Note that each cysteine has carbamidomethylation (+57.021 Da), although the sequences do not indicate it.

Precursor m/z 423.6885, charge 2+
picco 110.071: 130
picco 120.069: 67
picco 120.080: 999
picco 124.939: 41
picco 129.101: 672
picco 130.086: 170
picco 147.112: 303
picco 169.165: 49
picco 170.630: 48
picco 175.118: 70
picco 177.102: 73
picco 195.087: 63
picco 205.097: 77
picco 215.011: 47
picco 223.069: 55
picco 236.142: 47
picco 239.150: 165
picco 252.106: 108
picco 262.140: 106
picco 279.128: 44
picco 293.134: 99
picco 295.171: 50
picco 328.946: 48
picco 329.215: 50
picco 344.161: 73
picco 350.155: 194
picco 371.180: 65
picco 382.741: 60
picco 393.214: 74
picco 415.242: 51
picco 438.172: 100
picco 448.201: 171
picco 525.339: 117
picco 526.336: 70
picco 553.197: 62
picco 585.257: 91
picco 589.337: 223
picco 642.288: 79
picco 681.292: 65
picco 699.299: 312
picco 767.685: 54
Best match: FGGHGEDK (99%)
Monoisotopic mass: 845.3668 Da; Mass error: -5.1 ppm; Intensity explained: 68%; Bond coverage: 6 of 7; Cleavage: one end was not made by the enzyme; Order taken from the database: G5-E6
What each peak is: 110.071 -> immonium H, 120.080 -> immonium F, 129.101 -> y1-H2O, 130.086 -> y1-NH3, 147.112 -> y1, 177.102 -> a2, 195.087 -> internal-GH, 205.097 -> b2, 252.106 -> internal-GGH, 262.140 -> y2, 293.134 -> y5++, 350.155 -> y7++, 448.201 -> y4, 585.257 -> y5, 642.288 -> y6, 681.292 -> y7-H2O, 699.299 -> y7

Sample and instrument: Proteins were cut into peptides with trypsin. The peptide ions were fragmented by HCD; the mass spectrometer was Orbitrap Exploris 480.